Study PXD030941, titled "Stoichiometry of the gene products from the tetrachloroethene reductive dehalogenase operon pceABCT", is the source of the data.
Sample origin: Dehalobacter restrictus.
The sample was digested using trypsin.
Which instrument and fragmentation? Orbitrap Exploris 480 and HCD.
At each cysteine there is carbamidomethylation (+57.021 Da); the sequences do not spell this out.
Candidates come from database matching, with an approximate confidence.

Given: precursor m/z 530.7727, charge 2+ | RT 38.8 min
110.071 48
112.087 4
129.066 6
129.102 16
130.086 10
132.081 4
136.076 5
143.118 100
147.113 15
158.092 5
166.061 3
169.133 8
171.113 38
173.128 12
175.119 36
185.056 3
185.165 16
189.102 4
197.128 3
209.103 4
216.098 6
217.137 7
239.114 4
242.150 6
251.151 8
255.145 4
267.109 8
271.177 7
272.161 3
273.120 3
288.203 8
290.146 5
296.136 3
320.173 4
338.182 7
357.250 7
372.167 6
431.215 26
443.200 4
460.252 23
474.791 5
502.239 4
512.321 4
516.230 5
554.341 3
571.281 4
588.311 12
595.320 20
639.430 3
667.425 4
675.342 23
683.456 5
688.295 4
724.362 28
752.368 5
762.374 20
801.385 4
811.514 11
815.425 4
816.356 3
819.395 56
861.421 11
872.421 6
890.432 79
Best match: GIAGSSQGIDR 0.99
Precursor error: -0.0 ppm | Bonds covered: 8 of 10 | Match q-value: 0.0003 | Species: Dehalobacter restrictus | Order not fixed by the main ion series: G1-I2, G8-I9
Matched peaks: 175.119 [y1] | 290.146 [y2] | 460.252 [y4] | 588.311 [y5] | 675.342 [y6] | 762.374 [y7] | 819.395 [y8] | 890.432 [y9] | 171.113 [b2] | 242.150 [b3] | 158.092 [y1-17] | 273.120 [y2-17] | 571.281 [y5-17] | 801.385 [y8-18] | 872.421 [y9-18] | 143.118 [a2] | 129.066 [internal AG] | 216.098 [internal SQ] | 112.087 [immonium R-17]
Probable co-eluting peptide: SLHESGYIR [z=2] - 288.203 [y2] | 338.182 [b3] | 595.320 [y5] | 724.362 [y6] | 861.421 [y7]